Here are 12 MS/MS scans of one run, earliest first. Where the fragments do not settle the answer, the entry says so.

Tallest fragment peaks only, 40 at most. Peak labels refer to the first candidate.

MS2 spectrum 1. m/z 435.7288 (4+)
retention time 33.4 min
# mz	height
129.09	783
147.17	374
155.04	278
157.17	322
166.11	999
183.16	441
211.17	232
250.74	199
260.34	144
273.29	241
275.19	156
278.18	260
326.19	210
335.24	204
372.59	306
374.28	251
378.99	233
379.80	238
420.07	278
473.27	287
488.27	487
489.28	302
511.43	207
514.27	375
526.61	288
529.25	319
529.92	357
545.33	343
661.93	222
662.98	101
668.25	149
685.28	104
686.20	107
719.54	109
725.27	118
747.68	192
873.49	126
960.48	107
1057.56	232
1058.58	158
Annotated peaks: 147.17 y1, 278.18 y2, 488.27 y4, 873.49 y7, 960.48 y8, 1057.56 y9, 661.93 y12++, 747.68 y14++, 129.09 y1-H2O, 374.28 y3-NH3, 529.25 y9++ or b6-NH3, 1058.58 y9 13C
Interpretation: VM[Oxidation]GNAGHPSSLK[Carbamidomethyl]PIMK (60%) / VM[Oxidation]GNAGHPSSLKPIM[Carbamidomethyl]K (5%)
The site of the modification is ambiguous.
Precursor neutral mass: 1738.886 Da

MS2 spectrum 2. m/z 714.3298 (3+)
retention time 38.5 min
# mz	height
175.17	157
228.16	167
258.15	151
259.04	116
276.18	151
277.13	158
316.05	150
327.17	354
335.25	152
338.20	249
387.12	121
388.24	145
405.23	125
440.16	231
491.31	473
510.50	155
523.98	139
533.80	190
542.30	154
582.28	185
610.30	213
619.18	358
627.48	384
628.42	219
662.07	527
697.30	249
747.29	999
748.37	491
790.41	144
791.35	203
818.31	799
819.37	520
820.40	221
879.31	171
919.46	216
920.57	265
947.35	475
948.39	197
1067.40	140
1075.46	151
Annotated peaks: 175.17 y1, 335.25 y2, 491.31 y4, 619.18 y5, 747.29 y7, 818.31 y8, 947.35 y9, 1075.46 y10, 627.48 b5, 790.41 b6, 919.46 b7, 533.80 b8++, 662.07 b10++, 610.30 b5-NH3, 748.37 y7 13C, 819.37 y8 13C, 948.39 y9 13C
Interpretation: [Acetyl]-KTQNIYEM[Oxidation]QEAGAQGVC[Carbamidomethyl]R (80%)
Precursor neutral mass: 2139.968 Da

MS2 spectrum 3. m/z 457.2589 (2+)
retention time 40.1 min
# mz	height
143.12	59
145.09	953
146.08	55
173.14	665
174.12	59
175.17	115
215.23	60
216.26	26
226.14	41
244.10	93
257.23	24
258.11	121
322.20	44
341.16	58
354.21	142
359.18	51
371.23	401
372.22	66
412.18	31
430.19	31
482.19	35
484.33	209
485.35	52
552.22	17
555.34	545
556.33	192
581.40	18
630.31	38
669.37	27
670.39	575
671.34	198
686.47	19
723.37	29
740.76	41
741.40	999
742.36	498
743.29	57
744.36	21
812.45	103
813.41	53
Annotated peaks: 175.17 y1, 371.23 y3, 484.33 y4, 555.34 y5, 670.39 y6, 741.40 y7, 812.45 y8, 173.14 b2, 244.10 b3, 359.18 b4, 430.19 b5, 257.23 y2-NH3, 354.21 y3-NH3, 723.37 y7-H2O, 226.14 b3-H2O, 341.16 b4-H2O, 412.18 b5-H2O, 145.09 a2, 372.22 y3 13C, 485.35 y4 13C, 556.33 y5 13C, 671.34 y6 13C, 742.36 y7 13C, 813.41 y8 13C
Interpretation: TAAN[Deamidated]ALPVR (99%)
PTMs: deamidation on N4
Monoisotopic mass: 912.5029 Da
Intensity explained: 90%
Precursor neutral mass: 912.503 Da
Order not fixed by the main ion series: P7-V8

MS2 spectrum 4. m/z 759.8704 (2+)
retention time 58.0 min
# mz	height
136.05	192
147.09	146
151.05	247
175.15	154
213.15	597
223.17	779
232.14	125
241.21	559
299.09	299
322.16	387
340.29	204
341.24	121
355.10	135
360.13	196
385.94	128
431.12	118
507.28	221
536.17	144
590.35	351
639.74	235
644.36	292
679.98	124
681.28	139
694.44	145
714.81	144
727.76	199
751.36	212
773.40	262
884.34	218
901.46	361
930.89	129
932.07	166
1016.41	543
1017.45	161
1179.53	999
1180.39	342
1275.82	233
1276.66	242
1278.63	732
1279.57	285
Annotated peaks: 175.15 y1, 232.14 y2, 360.13 y3, 507.28 y4, 644.36 y5, 773.40 y6, 901.46 y7, 1016.41 y8, 1179.53 y9, 1278.63 y10, 639.74 y10++, 241.21 b2, 340.29 b3, 884.34 y7-NH3, 223.17 b2-H2O, 322.16 b3-H2O, 213.15 a2, 590.35 y9++ or a5, 136.05 immonium Y, 1017.45 y8 13C, 1180.39 y9 13C, 1279.57 y10 13C
Interpretation: [Delta:H(2)C(2)]-ITVYDQEHFQGR (80%)
Precursor neutral mass: 1517.726 Da

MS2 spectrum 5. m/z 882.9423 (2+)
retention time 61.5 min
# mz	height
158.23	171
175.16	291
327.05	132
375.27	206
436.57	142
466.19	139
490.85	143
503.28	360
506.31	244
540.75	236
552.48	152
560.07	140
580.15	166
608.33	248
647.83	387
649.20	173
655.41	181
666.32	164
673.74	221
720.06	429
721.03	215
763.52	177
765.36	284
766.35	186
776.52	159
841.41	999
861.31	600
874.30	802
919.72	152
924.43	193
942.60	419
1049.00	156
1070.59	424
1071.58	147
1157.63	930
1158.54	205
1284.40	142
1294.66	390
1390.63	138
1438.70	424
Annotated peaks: 175.16 y1, 375.27 y3, 503.28 y4, 841.41 y7, 942.60 y8, 1070.59 y9, 1157.63 y10, 1294.66 y11, 647.83 y11++, 1438.70 y13, 720.06 y13++, 327.05 b2, 608.33 b5, 924.43 b8, 1390.63 b12, 874.30 precursor-H2O++, 1071.58 y9 13C, 1158.54 y10 13C
Interpretation: [Delta:H(2)C(2)]-NWGSHSQTPQIQSIR (75%)
Precursor neutral mass: 1763.870 Da

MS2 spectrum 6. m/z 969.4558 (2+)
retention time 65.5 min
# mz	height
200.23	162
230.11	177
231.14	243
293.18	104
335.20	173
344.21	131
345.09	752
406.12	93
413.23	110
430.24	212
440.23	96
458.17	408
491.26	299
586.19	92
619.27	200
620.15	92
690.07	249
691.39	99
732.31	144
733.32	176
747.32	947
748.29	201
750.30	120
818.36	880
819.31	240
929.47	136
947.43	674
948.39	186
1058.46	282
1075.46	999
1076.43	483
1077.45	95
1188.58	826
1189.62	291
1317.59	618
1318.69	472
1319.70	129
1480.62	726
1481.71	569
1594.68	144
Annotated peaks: 335.20 y2, 491.26 y4, 619.27 y5, 747.32 y7, 818.36 y8, 947.43 y9, 1075.46 y10, 1188.58 y11, 1317.59 y12, 1480.62 y13, 231.14 b2, 345.09 b3, 458.17 b4, 750.30 b6, 929.47 y9-H2O, 1058.46 y10-NH3, 440.23 b4-H2O, 732.31 b6-H2O, 733.32 b6-NH3, 430.24 a4, 620.15 y5 13C, 748.29 y7 13C, 819.31 y8 13C, 948.39 y9 13C, 1076.43 y10 13C, 1189.62 y11 13C, 1318.69 y12 13C, 1481.71 y13 13C
Interpretation: TQ[Deamidated]NIYELQEAGAQGVC[Carbamidomethyl]R (50%) / TQN[Deamidated]IYELQEAGAQGVC[Carbamidomethyl]R (45%)
The site of the modification is ambiguous.
Precursor neutral mass: 1936.897 Da

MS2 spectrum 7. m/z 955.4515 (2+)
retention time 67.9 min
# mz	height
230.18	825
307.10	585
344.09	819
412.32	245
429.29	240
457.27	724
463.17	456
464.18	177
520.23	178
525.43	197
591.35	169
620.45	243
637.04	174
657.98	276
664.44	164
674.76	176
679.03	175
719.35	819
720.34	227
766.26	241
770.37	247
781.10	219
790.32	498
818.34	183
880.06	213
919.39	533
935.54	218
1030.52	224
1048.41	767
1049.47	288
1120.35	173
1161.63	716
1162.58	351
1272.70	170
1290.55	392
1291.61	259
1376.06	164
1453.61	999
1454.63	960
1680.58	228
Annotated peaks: 307.10 y2, 463.17 y4, 591.35 y5, 719.35 y7, 790.32 y8, 919.39 y9, 1048.41 y10, 1161.63 y11, 1290.55 y12, 1453.61 y13, 1680.58 y15, 230.18 b2, 344.09 b3, 457.27 b4, 620.45 b5, 1120.35 b9, 1030.52 y10-H2O, 429.29 a4, 464.18 y4 13C, 720.34 y7 13C, 1049.47 y10 13C, 1162.58 y11 13C, 1291.61 y12 13C, 1454.63 y13 13C
Interpretation: TQNIYELQ[Deamidated]EAGAQGVC[Carbamidomethyl]K (99%)
PTMs: deamidation on Q8 and carbamidomethylation on C16
Monoisotopic mass: 1908.8887 Da
Intensity explained: 78%
Precursor neutral mass: 1908.888 Da
Order not fixed by the main ion series: T1-Q2, G11-A12, G14-V15, C16-K17

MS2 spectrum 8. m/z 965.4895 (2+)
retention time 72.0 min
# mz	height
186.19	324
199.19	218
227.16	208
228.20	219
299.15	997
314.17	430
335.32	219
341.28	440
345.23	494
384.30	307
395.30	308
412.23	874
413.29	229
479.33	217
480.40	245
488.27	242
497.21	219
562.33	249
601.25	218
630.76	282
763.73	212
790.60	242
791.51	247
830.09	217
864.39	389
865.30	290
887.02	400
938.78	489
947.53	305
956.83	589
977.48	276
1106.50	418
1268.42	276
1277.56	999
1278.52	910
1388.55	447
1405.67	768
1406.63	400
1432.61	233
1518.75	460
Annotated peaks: 345.23 y3, 864.39 y8, 977.48 y9, 1106.50 y10, 1277.56 y12, 1405.67 y13, 1518.75 y14, 227.16 b2, 341.28 b3, 412.23 b4, 480.40 y9-H2O++, 395.30 b4-NH3, 199.19 a2, 384.30 a4, 497.21 a5, 630.76 y12-H2O++ or y12-NH3++, 956.83 precursor-H2O++, 413.29 b4 13C, 1278.52 y12 13C, 1406.63 y13 13C
Interpretation: ILNALQGNEIS[Formyl]TSTDPTK (25%) / ILNALQGNEISTS[Formyl]TDPTK (20%) / ILNALQGNEIST[Formyl]STDPTK (20%) / ILNALQGNEISTST[Formyl]DPTK (15%)
The site of the modification is ambiguous.
Precursor neutral mass: 1928.964 Da

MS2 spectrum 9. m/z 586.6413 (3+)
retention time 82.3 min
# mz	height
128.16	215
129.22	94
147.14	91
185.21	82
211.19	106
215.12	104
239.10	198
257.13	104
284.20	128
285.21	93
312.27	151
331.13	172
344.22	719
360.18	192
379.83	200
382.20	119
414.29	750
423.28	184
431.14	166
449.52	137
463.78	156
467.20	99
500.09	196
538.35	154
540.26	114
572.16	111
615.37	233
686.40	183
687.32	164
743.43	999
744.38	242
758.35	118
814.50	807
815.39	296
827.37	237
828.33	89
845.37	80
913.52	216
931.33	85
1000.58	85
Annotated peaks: 147.14 y1, 331.13 y3, 615.37 y6, 686.40 y7, 743.43 y8, 814.50 y9, 913.52 y10, 1000.58 y11, 257.13 b2, 540.26 b5, 758.35 b7, 379.83 b7++, 845.37 b8, 423.28 b8++, 572.16 b12++, 239.10 b2-H2O, 827.37 b8-H2O, 463.78 b9-H2O++, 128.16 a1, 744.38 y8 13C, 815.39 y9 13C, 828.33 b8-H2O 13C
Interpretation: [Acetyl]-ITAPDM[Oxidation]ASVAGAANVAIK (75%)
Precursor neutral mass: 1756.902 Da

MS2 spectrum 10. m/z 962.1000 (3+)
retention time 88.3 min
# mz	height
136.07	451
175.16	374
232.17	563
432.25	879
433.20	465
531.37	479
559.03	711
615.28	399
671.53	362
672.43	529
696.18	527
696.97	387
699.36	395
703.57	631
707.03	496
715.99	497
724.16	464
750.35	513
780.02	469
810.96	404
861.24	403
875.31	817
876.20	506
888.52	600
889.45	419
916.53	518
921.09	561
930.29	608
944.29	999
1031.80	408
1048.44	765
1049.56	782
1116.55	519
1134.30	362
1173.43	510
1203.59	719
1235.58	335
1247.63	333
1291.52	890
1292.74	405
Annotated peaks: 175.16 y1, 432.25 y4, 531.37 y5, 888.52 y8, 1048.44 y9, 1291.52 y11, 1049.56 y18++, 672.43 b6, 1247.63 b11, 724.16 b13++, 136.07 immonium Y, 889.45 y8 13C
Interpretation: [Acetyl]-KGELSDDYPSLQAM[Oxidation]GWC[Carbamidomethyl]NNEVGSLR (30%)
Precursor neutral mass: 2883.278 Da

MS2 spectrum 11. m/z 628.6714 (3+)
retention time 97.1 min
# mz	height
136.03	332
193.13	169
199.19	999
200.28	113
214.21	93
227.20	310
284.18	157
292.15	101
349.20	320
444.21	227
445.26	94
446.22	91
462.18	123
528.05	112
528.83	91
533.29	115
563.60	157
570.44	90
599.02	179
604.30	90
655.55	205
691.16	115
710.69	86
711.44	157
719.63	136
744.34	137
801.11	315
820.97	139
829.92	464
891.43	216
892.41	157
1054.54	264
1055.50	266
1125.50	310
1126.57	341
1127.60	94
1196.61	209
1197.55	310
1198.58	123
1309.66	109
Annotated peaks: 444.21 y4, 744.34 y6, 891.43 y7, 1054.54 y8, 528.05 y8++, 1125.50 y9, 563.60 y9++, 1196.61 y10, 599.02 y10++, 1309.66 y11, 655.55 y11++, 719.63 y12++, 801.11 y13++, 227.20 b2, 284.18 b3, 199.19 a2, 136.03 immonium Y, 445.26 y4 13C, 892.41 y7 13C
Interpretation: LLGYQLAAYFDK[Carbamidomethyl]PTAR (50%) / LLGYQLAAYFD[Carbamidomethyl]KPTAR (25%)
The site of the modification is ambiguous.
Precursor neutral mass: 1882.992 Da

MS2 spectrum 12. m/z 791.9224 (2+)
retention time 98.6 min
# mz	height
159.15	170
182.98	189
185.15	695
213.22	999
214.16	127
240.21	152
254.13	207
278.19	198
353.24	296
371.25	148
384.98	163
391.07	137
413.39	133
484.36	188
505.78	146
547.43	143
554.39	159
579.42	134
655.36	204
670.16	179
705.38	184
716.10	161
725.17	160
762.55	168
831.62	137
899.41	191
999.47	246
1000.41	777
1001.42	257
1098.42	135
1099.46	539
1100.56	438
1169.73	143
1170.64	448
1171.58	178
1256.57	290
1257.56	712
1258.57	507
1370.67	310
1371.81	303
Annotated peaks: 278.19 y2, 554.39 y4, 655.36 y5, 899.41 y7, 1000.41 y8, 1099.46 y9, 1170.64 y10, 1257.56 y11, 1370.67 y12, 213.22 b2, 413.39 b4, 484.36 b5, 185.15 a2, 1001.42 y8 13C, 1100.56 y9 13C, 1171.58 y10 13C, 1258.57 y11 13C, 1371.81 y12 13C
Interpretation: VLLSAVTEN[Deamidated]TYLMK (95%)
PTMs: deamidation on N9
Monoisotopic mass: 1581.8324 Da
Intensity explained: 65%
Precursor neutral mass: 1581.830 Da
Order not fixed by the main ion series: V1-L2, E8-N9, Y11-L12, M13-K14

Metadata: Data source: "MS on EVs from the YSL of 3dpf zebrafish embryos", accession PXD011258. Sample species: Danio rerio. Experimental condition: material: extracellular vesicles. Digestion was done with trypsin. Setup: LTQ Orbitrap, HCD. Fragment m/z values are accurate only to about 0.5.